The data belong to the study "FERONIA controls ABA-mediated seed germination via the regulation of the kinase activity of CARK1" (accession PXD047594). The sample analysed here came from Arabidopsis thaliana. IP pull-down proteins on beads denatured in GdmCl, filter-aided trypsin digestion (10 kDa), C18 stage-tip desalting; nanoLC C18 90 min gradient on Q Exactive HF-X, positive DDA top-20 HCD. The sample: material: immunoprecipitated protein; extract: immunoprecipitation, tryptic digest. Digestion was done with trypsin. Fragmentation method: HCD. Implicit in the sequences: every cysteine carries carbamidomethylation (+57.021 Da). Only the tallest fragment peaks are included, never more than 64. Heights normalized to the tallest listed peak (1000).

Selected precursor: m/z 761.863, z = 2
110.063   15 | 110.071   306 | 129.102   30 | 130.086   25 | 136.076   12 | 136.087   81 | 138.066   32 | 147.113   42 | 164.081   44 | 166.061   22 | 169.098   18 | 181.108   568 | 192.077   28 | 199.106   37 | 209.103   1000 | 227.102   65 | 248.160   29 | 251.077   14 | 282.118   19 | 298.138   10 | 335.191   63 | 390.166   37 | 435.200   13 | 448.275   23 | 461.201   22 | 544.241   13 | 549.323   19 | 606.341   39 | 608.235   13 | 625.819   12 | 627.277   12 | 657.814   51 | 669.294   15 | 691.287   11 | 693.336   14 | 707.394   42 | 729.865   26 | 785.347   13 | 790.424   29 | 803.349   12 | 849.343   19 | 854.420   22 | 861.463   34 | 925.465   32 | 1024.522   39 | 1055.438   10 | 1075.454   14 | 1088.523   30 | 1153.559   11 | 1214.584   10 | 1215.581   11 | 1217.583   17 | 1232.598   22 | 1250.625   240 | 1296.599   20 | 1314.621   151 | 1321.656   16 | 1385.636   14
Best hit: HAPEYAM(ox)TGTLSTK 99%
Modified residues: oxidation on M7; Calculated mass: 1521.7133 Da; Intensity explained: 89%; Backbone bonds with an ion: 13 of 13; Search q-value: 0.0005; Source protein: Receptor-like cytoplasmic kinase 1 (CARK1, Q9LUT0); Location: 243-256; Protein's organism: Arabidopsis thaliana; Observed mass: 1521.711 Da; Peptide ends: one end was not made by the enzyme; Order taken from the database: none
What each peak is:
110.071 immonium H
129.102 y1-H2O
130.086 y1-NH3
136.076 immonium Y
147.113 y1
169.098 int(AP)
181.108 a2
199.106 int(PE-CO)
209.103 b2
227.102 int(PE)
248.160 y2
298.138 int(APE)
335.191 y3
390.166 int(PEY)
435.200 b4
448.275 y4
461.201 int(APEY)
549.323 y5
606.341 y6
608.235 int(PEYAM(ox))
625.819 y12-CH4SO++
657.814 y12++
669.294 b6
693.336 y13++
707.394 y7
729.865 precursor-CH4SO++
790.424 y8-CH4SO
854.420 y8
861.463 y9-CH4SO
925.465 y9
1024.522 y10-CH4SO
1075.454 b10
1088.523 y10
1217.583 y11
1250.625 y12-CH4SO
1296.599 y12-H2O
1314.621 y12
1321.656 y13-CH4SO
1385.636 y13